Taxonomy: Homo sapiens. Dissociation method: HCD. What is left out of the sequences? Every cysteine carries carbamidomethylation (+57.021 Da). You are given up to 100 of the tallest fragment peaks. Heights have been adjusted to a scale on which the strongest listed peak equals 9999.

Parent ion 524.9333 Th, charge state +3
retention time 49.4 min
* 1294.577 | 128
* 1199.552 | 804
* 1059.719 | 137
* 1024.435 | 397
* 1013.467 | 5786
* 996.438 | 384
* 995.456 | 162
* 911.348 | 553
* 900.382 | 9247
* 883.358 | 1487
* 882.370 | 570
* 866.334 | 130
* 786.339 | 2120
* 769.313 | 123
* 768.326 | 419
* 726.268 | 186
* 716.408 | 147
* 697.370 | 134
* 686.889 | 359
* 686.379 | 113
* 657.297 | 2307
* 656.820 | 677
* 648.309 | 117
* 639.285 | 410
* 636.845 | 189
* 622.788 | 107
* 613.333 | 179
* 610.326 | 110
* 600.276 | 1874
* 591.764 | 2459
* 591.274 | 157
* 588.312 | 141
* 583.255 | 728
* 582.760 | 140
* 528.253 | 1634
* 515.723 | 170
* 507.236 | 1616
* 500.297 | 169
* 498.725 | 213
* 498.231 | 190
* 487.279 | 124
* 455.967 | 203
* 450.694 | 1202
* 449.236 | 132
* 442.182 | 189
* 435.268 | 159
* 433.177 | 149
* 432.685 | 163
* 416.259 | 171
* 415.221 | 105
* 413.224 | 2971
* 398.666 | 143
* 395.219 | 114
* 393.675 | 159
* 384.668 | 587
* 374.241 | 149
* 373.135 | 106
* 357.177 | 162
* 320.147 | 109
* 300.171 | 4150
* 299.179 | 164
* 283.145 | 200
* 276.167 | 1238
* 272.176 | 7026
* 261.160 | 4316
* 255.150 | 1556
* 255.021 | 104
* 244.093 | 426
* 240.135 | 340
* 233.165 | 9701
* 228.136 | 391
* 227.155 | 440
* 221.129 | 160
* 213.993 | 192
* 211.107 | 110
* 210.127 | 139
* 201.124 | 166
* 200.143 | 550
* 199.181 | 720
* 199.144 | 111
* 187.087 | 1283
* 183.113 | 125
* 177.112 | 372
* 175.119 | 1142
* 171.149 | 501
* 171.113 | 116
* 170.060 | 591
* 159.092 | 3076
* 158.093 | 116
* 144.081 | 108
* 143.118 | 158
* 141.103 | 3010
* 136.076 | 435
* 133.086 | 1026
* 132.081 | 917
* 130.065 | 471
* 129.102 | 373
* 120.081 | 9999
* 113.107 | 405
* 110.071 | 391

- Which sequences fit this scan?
  FLIWINEEDHTR
Estimated confidence: 99%

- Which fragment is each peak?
  - 110.071: imm(H)
- 120.081: imm(F)
- 158.093: y1-NH3+
- 159.092: imm(W)
- 175.119: y1+
- 228.136: internal-IN
- 233.165: a2+
- 244.093: internal-NE
- 261.160: b2+
- 272.176: internal-IW-CO
- 276.167: y2+
- 300.171: internal-IW
- 320.147: y5-H2O++
- 357.177: internal-INE
- 373.135: internal-NEE
- 374.241: b3+
- 384.668: y6-H2O++
- 393.675: y6++
- 395.219: y3-H2O+
- 413.224: y3+
- 442.182: y7-NH3++
- 450.694: y7++
- 498.231: y8-H2O++
- 498.725: y8-NH3++
- 507.236: y8++
- 528.253: y4+
- 591.274: y9-H2O++
- 591.764: y9-NH3++
- 600.276: y9++
- 639.285: y5-H2O+
- 648.309: y10-NH3++
- 656.820: y10++
- 657.297: y5+
- 768.326: y6-H2O+
- 769.313: y6-NH3+
- 786.339: y6+
- 882.370: y7-H2O+
- 883.358: y7-NH3+
- 900.382: y7+
- 995.456: y8-H2O+
- 996.438: y8-NH3+
- 1013.467: y8+
- 1199.552: y9+